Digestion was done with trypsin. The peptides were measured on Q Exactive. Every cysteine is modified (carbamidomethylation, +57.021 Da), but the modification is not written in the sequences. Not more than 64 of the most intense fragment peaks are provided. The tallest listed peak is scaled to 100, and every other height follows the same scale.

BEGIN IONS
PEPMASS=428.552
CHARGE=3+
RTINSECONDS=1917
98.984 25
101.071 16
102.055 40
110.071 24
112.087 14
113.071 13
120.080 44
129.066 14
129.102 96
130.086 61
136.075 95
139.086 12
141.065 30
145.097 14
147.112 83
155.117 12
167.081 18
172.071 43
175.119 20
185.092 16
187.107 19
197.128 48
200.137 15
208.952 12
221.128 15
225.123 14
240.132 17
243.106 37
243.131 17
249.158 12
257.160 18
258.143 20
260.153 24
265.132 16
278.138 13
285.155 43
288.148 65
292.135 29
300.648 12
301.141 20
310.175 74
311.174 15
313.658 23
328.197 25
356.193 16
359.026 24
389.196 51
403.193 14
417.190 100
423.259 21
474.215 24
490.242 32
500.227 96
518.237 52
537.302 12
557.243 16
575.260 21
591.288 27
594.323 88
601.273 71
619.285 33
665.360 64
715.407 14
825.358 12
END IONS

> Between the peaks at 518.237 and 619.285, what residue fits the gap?
The distance between the peaks is 101.048, which fits the residue mass of threonine (T), 101.048.

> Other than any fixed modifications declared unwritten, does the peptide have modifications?
Negative.

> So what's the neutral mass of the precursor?
(m/z − 1.00728) × 3 = 1282.634 Da.

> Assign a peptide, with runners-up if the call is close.
RMETTAGNLYK [high, 99%]

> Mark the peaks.
147.112	y1
310.175	y2
423.259	y3
537.302	y4
594.323	y5
665.360	y6
288.148	b2
417.190	b3
518.237	b4
619.285	b5
129.102	y1-H2O
130.086	y1-NH3
490.242	y9-NH3++
500.227	b4-H2O
601.273	b5-H2O
301.141	b5-H2O++
260.153	a2
389.196	a3
591.288	a5
101.071	internal-AG-CO
129.066	internal-AG
172.071	internal-GN
243.106	internal-AGN
285.155	internal-GNL
356.193	internal-AGNL
102.055	Imm-E
112.087	Imm-R-NH3
136.075	Imm-Y

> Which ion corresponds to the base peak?
Peak m/z 417.190 -> b3: the first 3 residues (RME), charge 1+.

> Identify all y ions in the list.
y1, y2, y3, y4, y5 and y6.

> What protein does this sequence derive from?
Pyruvate dehydrogenase E1 component subunit alpha (MEDL_43508, A0A8S3THU1), residues 68 to 78.